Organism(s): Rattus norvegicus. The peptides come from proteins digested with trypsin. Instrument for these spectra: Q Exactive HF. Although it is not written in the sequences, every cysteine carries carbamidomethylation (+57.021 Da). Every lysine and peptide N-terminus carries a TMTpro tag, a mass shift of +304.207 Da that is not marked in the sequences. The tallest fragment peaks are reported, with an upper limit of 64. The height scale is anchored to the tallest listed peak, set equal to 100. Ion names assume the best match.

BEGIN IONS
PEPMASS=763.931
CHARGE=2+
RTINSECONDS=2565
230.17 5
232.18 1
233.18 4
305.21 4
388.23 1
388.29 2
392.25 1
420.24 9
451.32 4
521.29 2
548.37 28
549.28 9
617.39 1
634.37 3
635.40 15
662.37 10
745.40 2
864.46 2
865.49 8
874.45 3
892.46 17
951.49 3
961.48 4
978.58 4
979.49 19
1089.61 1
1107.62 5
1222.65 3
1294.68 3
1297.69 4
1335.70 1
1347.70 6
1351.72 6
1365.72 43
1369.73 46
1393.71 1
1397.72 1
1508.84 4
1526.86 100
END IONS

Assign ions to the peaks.
prec = 1526.86; y2 = 548.37; b6 = 979.49; b5 = 892.46; y3 = 635.40; b3 = 662.37; b2 = 549.28; b1 = 420.24; y5 = 865.49; y7 = 1107.62; y1 = 451.32; b6-18 = 961.48; y6 = 978.58; intact tag = 305.21; a6 = 951.49; b5-18 = 874.45; a3 = 634.37; a2 = 521.29; a5 = 864.46; b4-18 = 745.40; a1 = 392.25; y3-18 = 617.39; y7-18 = 1089.61

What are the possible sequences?
1. DELTESPK (confidence 99%)